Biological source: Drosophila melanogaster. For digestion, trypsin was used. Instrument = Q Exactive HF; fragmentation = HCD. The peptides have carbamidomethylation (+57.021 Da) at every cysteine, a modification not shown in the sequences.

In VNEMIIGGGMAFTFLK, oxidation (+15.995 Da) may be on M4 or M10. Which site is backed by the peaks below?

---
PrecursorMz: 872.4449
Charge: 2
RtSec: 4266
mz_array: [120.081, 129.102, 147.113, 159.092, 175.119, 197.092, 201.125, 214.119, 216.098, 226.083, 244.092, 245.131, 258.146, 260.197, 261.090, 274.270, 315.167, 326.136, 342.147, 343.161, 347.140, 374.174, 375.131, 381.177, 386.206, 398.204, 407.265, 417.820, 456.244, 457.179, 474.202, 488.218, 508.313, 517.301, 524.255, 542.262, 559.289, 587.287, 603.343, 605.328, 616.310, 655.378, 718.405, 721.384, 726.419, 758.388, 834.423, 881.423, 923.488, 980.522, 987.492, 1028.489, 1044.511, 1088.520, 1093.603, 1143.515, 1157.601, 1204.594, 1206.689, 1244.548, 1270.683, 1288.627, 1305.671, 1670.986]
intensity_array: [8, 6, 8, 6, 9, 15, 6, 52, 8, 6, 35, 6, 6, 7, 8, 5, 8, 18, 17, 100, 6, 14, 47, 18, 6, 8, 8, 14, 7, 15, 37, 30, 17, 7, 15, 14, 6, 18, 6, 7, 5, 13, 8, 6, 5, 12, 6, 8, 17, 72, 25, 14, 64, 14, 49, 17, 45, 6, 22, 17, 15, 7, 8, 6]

The position is M10, as in VNEMIIGGGM(ox)AFTFLK. M10, not M4, is consistent with b4 at 474.202, y10 at 1044.511 and y11 at 1157.601.

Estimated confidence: near certain, 99%
Fragment matches:
ion	m/z
immonium F	120.081
y1-H2O	129.102
y1	147.113
b2-NH3	197.092
b2	214.119
int(NE-CO)	216.098
int(NE-H2O)	226.083
int(NE)	244.092
int(MI)	245.131
y2	260.197
int(EM)	261.090
a3	315.167
b3-NH3	326.136
b3	343.161
int(EMI)	374.174
int(NEM)	375.131
y3	407.265
b4-NH3	457.179
b4	474.202
int(NEMI)	488.218
y4	508.313
a5	559.289
b5	587.287
y5	655.378
y6	726.419
y10-CH4SO	980.522
y9	987.492
y10	1044.511
y11-CH4SO	1093.603
y11	1157.601
y12-CH4SO	1206.689
y12	1270.683